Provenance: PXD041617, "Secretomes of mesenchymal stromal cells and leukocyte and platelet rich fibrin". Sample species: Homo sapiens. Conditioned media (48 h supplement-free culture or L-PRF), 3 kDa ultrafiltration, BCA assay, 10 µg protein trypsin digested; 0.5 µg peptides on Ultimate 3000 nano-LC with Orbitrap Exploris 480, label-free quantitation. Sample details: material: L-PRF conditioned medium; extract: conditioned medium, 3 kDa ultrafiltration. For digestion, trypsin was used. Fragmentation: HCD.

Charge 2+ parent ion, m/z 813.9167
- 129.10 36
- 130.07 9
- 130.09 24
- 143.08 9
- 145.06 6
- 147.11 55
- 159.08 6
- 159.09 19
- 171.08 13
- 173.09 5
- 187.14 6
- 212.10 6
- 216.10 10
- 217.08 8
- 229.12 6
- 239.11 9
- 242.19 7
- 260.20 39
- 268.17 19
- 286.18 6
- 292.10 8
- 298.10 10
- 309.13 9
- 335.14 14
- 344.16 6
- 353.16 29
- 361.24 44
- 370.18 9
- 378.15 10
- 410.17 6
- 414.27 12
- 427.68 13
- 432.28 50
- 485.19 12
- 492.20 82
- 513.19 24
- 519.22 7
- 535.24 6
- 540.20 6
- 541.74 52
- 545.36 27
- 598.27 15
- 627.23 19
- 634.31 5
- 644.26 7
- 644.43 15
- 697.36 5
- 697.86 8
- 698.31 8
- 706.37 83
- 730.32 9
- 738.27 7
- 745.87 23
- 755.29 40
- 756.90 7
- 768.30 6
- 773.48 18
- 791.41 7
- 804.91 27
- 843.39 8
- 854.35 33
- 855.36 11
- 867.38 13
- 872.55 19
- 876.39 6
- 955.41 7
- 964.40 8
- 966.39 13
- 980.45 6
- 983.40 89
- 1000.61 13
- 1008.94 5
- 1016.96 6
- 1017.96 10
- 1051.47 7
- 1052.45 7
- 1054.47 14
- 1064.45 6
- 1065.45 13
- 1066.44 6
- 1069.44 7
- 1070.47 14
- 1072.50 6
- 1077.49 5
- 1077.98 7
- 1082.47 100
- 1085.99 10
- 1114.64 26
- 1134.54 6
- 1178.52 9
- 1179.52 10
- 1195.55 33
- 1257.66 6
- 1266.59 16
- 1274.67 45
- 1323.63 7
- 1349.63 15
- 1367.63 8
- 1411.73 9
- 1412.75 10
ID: [Carbamidomethyl]-GTHC[Carbamidomethyl]NQVEVIATLK
ID confidence: 60%
Other contenders: none close
Ion assignments: y1-H2O (129.10); y1-NH3 (130.09); y1 (147.11); int(AT) (173.09); b2 (216.10); int(VE) (229.12); int(TH) (239.11); y2-H2O (242.19); y2 (260.20); int(IAT-H2O) (268.17); int(IAT) (286.18); int(HC[Carbamidomethyl]) (298.10); b3-H2O (335.14); b3 (353.16); y3 (361.24); y4-H2O (414.27); b7(2+) (427.68); y4 (432.28); a4 (485.19); b8(2+) (492.20); b4 (513.19); b9(2+) (541.74); y5 (545.36); b10(2+) (598.27); b5 (627.23); y6 (644.43); y12-H2O(2+) (697.36); y12-NH3(2+) (697.86); y12(2+) (706.37); b6-NH3 (738.27); b6 (755.29); y13(2+) (756.90); y7 (773.48); precursor-H2O(2+) (804.91); b7 (854.35); a8 (955.41); b8 (983.40); y9 (1000.61); a9 (1054.47); b9-H2O (1064.45); b9-NH3 (1065.45); b9 (1082.47); y10 (1114.64); b10-NH3 (1178.52); b10-NH3 iso1 (1179.52); b10 (1195.55); y11-NH3 (1257.66); b11 (1266.59); y11 (1274.67); b12-H2O (1349.63); b12 (1367.63); y12 (1411.73)